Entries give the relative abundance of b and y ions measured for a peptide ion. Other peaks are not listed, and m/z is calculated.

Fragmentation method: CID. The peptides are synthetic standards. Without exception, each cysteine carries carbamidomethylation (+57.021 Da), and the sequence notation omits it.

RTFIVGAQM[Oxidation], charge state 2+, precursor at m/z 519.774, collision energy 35
617.377 [999] <b5>
422.170 [709] <y4>
873.494 [470] <b8>
745.436 [450] <b7>
294.112 [250] <y2>
405.224 [230] <b3>
166.053 [140] <y1>
674.398 [100] <b6>
365.149 [80] <y3>
634.323 [50] <y6>
373.221 [40] <b7^2+>
258.156 [30] <b2>
781.391 [30] <y7>
437.251 [20] <b8^2+>

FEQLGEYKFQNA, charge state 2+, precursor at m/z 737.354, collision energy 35
956.447 [999] <y8>
770.383 [579] <y6>
1270.610 [539] <b10>
704.325 [500] <b6>
867.388 [450] <b7>
692.830 [420] <b11^2+>
607.320 [410] <y5>
405.177 [400] <b3>
518.261 [360] <b4>
1069.531 [350] <y9>
599.299 [280] <y10^2+>
635.809 [280] <b10^2+>
899.426 [260] <y7>
1142.552 [210] <b9>
479.225 [170] <y4>
995.483 [170] <b8>
575.282 [140] <b5>
277.118 [130] <b2>
663.820 [100] <y11^2+>
1197.590 [80] <y10>
332.156 [70] <y3>
535.269 [30] <y9^2+>
571.779 [30] <b9^2+>
498.245 [20] <b8^2+>
1326.632 [20] <y11>

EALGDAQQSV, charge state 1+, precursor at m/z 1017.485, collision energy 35
813.374 [999] <b8>
817.405 [988] <y8>
900.406 [739] <b9>
685.315 [489] <b7>
704.321 [315] <y7>
461.235 [152] <y4>
532.273 [109] <y5>
557.257 [98] <b6>
486.219 [54] <b5>
333.177 [43] <y3>
647.299 [33] <y6>
888.442 [22] <y9>